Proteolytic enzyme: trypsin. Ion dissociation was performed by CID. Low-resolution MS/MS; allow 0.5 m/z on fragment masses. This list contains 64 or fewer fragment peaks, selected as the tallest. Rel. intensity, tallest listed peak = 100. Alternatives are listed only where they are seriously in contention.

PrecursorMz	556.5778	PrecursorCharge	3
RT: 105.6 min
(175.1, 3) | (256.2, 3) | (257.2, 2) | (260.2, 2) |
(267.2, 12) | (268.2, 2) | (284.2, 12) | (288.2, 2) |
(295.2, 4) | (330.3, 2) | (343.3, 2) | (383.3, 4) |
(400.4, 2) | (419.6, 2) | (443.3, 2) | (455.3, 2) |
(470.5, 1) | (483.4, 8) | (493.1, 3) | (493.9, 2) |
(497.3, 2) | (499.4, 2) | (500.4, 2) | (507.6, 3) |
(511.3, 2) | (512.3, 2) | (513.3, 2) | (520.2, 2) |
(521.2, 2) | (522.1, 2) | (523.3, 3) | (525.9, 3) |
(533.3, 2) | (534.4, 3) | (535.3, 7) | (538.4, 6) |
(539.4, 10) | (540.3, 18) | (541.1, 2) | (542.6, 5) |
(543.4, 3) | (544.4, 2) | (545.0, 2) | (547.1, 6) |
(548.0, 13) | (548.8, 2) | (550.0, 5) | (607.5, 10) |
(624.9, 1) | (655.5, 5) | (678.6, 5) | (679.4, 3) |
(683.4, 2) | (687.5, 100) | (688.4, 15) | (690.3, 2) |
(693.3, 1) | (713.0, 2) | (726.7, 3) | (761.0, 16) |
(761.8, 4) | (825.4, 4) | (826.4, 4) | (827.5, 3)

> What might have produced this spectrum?
FFC[+57.0215]DLFGEDSM[+15.9949]KR
Probability correct: 0.99
Alternatives: none found

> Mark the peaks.
175.1 (y1); 550.0 (y9 2+); 607.5 (y10 2+); 687.5 (y11 2+); 761.0 (y12 2+); 295.2 (b2); 455.3 (b3); 267.2 (a2)